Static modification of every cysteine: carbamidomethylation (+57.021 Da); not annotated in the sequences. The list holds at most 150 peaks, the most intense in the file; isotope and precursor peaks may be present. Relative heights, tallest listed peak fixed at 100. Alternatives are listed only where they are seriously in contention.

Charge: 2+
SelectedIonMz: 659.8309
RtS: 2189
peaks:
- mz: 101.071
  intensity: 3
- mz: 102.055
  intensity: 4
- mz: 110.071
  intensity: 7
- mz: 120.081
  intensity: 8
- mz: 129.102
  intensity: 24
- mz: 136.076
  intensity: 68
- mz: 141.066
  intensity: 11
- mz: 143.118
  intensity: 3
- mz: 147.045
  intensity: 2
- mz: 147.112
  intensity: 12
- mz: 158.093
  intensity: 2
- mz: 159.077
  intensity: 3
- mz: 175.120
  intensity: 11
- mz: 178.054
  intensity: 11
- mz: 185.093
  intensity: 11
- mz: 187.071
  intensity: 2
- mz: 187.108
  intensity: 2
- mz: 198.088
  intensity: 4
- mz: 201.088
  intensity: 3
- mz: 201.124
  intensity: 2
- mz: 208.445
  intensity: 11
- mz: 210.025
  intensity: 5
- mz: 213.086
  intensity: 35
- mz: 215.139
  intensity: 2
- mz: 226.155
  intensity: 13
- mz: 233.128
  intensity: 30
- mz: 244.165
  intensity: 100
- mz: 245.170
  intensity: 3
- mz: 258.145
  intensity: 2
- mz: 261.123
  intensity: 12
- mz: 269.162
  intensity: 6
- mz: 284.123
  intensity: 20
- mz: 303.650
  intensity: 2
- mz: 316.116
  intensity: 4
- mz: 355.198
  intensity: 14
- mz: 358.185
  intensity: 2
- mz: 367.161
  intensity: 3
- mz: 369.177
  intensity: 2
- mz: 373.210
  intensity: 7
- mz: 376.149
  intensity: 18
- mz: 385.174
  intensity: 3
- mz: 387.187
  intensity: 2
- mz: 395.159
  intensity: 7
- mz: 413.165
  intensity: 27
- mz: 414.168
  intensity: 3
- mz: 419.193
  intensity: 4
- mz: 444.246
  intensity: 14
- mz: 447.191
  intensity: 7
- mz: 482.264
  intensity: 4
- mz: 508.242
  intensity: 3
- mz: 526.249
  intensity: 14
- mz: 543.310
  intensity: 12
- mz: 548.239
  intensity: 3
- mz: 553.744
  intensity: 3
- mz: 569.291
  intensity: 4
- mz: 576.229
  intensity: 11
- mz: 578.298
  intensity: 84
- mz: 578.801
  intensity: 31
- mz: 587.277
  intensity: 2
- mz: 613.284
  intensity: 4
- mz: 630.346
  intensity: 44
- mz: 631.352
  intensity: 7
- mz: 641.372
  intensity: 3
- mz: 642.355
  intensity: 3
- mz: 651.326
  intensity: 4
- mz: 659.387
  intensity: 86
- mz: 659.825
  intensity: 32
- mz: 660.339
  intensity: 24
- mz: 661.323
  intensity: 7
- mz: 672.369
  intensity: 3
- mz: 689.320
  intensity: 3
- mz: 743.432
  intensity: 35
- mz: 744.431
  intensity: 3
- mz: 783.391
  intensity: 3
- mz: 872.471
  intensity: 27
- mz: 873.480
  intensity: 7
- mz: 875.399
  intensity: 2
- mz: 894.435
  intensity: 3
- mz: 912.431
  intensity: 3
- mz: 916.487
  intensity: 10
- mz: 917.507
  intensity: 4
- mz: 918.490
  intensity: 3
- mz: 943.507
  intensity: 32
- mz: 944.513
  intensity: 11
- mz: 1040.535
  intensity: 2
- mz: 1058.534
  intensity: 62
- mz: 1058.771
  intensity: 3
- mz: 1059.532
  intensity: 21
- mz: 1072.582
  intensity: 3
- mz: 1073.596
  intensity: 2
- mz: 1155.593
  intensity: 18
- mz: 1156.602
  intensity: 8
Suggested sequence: YPDAEISVAEPK (almost certain)
Mods: none; Chemical formula: C59H91N13O21; Calculated monoisotopic mass: 1317.6452 Da; Explained intensity: 77%; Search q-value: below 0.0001; Protein match: Serine protease (RAM_00670, A0A9R0NQ85); Species: Amycolatopsis mediterranei; Measured neutral mass: 1317.647 Da; Stretches of unproven order: none
What each peak is:
y2	244.17
y11²⁺	578.30
imm(Y)	136.08
y10	1058.53
y6	630.35
internal-PD	213.09
y7	743.43
y9	943.51
p²⁺	659.83
y11²⁺+i	578.80
a2	233.13
internal-PDAE	413.17
y8	872.47
y1-H2O	129.10
y10+i	1059.53
internal-PDA	284.12
b3	376.15
y11	1155.59
internal-PDAEI	526.25
y4	444.25
y3-H2O	355.20
y2-H2O	226.16
y1	147.11
b2	261.12
y5	543.31
b5	576.23
internal-PD-CO	185.09
y9+i	944.51
y11+i	1156.60
y6+i	631.35
y8+i	873.48
y3	373.21
a6	661.32
b4	447.19
a4	419.19
p-NH3²⁺	651.33
y11-H2O²⁺	569.29
imm(E)	102.06
internal-DAE	316.12
internal-PDAEIS	613.28
y2+i	245.17
y7+i	744.43
internal-DA-CO	159.08
b6	689.32
internal-PDAE+i	414.17
internal-AE	201.09
internal-SVA	258.15
y10-H2O	1040.54
internal-SVAE	387.19
internal-IS	201.12
internal-SV	187.11
internal-DA	187.07

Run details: Sample species: Amycolatopsis mediterranei S699. Recorded for this sample: material: cells. Enzyme used for proteolysis: trypsin. Spectra were acquired on Q Exactive.